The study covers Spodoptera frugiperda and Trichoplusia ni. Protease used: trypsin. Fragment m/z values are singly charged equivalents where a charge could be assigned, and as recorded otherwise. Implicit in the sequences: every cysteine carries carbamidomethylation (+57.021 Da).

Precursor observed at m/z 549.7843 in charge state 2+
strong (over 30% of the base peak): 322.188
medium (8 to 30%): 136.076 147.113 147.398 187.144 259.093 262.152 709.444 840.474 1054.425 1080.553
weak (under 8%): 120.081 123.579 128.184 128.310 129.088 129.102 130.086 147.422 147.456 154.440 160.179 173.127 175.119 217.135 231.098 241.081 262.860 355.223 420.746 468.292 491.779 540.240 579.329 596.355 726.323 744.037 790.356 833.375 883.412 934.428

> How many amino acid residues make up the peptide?
A total of 9 residues.

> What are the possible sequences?
EEMLQHALK (99%)

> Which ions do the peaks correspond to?
mz,ion
129.10,y1-H2O
130.09,y1-NH3
147.11,y1
231.10,a2
241.08,b2-H2O
259.09,b2
322.19,int. HAL
355.22,y6^2
420.75,y7^2
468.29,y4
579.33,y5-NH3
596.36,y5
709.44,y6
840.47,y7
934.43,b8-H2O

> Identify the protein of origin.
SFRICE_000112 (SFRICE_000112, A0A2H1VZ07, Spodoptera frugiperda), residues 863 to 871 (other genes whose proteins hold it: 2).